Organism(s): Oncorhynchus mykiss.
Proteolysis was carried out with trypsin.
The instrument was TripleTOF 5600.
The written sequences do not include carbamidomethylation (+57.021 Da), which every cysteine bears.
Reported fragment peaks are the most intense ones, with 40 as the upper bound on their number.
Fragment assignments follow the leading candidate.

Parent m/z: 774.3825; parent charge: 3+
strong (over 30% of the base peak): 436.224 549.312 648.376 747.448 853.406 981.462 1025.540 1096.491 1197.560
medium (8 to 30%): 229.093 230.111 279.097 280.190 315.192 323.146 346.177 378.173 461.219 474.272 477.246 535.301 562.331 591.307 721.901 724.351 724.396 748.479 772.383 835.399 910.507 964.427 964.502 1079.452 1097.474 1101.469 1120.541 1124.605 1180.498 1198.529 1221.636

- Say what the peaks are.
  internal NN 229.09 | internal YD 279.10 | b4 323.15 | b5 436.22 | y4 474.27 | b6 549.31 | b7 648.38 | y6 724.35 | b8 747.45 | y7-H2O 835.40 | y7 853.41 | b9 910.51 | y8-NH3 964.43 | y8 981.46 | b10 1025.54 | y9-NH3 1079.45 | y9 1096.49 | b11 1124.61 | y10-NH3 1180.50 | y10 1197.56

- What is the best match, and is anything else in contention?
  GAHGIIVVYDVTDQESYNNVK 0.99

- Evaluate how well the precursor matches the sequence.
  Calculation gives m/z 774.3851, hence an error of -3.4 ppm.

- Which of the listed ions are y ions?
  y4, y6, y7, y8, y9 and y10.

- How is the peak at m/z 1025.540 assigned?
  You are looking at b10 at m/z 1025.540, which corresponds to the first 10 residues (GAHGIIVVYD), charge 1+.